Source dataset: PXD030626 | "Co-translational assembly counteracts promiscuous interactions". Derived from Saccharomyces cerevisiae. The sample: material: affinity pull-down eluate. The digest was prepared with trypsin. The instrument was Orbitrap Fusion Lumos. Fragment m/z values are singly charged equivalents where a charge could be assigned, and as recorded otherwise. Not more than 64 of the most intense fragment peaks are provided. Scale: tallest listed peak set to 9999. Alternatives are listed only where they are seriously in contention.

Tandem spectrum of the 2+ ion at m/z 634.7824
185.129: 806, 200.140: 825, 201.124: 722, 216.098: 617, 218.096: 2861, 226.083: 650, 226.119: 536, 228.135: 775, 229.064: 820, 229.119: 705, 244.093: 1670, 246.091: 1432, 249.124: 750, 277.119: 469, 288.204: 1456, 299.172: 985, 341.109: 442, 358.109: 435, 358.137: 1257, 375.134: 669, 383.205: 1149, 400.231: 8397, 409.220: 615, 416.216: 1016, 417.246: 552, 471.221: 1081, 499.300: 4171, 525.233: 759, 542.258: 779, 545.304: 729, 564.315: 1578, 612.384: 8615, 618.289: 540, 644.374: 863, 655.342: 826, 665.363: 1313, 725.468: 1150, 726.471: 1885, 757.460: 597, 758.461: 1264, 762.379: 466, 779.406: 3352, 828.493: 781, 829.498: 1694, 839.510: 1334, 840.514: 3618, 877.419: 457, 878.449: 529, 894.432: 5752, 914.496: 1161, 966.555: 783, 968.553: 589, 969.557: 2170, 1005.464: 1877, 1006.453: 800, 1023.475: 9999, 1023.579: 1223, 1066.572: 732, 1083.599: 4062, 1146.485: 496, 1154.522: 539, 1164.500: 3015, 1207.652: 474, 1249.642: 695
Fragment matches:
y2+ +LR 288.204
y3+ +E 417.246
y4+ +F 564.315
y5+ +T 665.363
y6+ +N 779.406
y7+ +D 894.432
y8+ +E 1023.475
y9+ +M 1154.522
b2+ +NM 246.091
b3+ +E 375.134
y6-NH3+ 762.379
y8-H2O+ 1005.464
y8-NH3+ 1006.453
b2-NH3+ 229.064
b3-NH3+ 358.109
a2+ 218.096
Rank 1: NMEDNTFELR
Match confidence: confident
Modified residues: none
Formula: C52H81N15O20S
Theoretical neutral mass: 1267.5503 Da
Precursor mass error: -0.0 ppm
Explained intensity: 33%
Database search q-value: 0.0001
Protein match: Elongator complex protein 2 (ELP2, P42935)
Protein positions: 636-645
Species: Saccharomyces cerevisiae